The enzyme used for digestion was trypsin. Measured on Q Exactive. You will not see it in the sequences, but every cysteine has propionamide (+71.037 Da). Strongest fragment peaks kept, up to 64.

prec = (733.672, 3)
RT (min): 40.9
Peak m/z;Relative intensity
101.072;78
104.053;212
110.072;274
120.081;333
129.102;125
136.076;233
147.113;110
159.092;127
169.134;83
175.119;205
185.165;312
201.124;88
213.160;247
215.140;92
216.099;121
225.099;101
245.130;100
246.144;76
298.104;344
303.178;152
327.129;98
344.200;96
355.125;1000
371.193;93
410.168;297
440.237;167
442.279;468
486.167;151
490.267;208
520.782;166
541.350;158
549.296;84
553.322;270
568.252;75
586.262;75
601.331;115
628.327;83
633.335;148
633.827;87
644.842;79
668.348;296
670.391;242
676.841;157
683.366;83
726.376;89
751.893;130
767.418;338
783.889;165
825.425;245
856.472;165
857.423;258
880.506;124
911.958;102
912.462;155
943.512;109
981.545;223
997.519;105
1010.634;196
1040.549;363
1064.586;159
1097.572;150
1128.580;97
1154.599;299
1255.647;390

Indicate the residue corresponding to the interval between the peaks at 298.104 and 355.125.
Peak-to-peak difference 57.021; matches glycine (G), residue mass 57.021.

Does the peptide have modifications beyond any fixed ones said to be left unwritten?
Yes: cyclisation to pyroglutamate on the N-terminus and oxidation on M11.

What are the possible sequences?
[Gln->pyro-Glu]-QDAGMFDVSHM[Oxidation]TIVDLHGAR
Assignment confidence: 99%
Other candidates: none

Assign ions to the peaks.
{"imm. Q": 101.072, "imm. M": 104.053, "imm. H": 110.072, "imm. F": 120.081, "y1": 175.119, "IV-CO internal": 185.165, "IV internal": 213.160, "TI internal": 215.140, "SH internal": 225.099, "b3": 298.104, "y3": 303.178, "a4": 327.129, "b4": 355.125, "y4": 440.237, "b5": 486.167, "y5": 553.322, "y12-CH4SO²⁺": 644.842, "y6": 668.348, "y12²⁺": 676.841, "y13²⁺": 726.376, "y14-CH4SO²⁺": 751.893, "y7": 767.418, "y14²⁺": 783.889, "y15-CH4SO²⁺": 825.425, "y15²⁺": 857.423, "y8": 880.506, "y9": 981.545, "y10-CH4SO": 1064.586, "y10": 1128.580}